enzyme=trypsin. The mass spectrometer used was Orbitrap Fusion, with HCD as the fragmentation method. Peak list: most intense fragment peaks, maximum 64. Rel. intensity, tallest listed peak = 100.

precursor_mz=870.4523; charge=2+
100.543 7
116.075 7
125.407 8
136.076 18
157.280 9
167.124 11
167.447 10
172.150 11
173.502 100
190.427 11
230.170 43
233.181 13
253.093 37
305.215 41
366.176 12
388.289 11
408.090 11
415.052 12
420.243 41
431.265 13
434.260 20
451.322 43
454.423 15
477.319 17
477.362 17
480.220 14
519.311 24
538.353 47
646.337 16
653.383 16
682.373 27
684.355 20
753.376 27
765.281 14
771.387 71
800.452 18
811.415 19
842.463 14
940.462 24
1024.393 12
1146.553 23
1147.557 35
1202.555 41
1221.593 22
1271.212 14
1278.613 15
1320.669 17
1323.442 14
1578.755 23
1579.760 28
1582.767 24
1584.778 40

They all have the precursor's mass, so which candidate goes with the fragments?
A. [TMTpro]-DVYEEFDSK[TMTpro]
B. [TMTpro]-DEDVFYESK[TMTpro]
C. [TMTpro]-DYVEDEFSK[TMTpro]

Answer: A
Matched b and y fragment ions: 12 for A, 5 for B and 7 for C.

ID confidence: very strong
Identified fragments:
451.322,y1 +K[TMTpro]
538.353,y2 +S
653.383,y3 +D
800.452,y4 +F
1221.593,y7 +YEE
1320.669,y8 +V
420.243,b1 +[TMTpro]-D
519.311,b2 +V
682.373,b3 +Y
811.415,b4 +E
940.462,b5 +E
1202.555,b7 +FD
136.076,imm(Y)
305.215,cleaved tag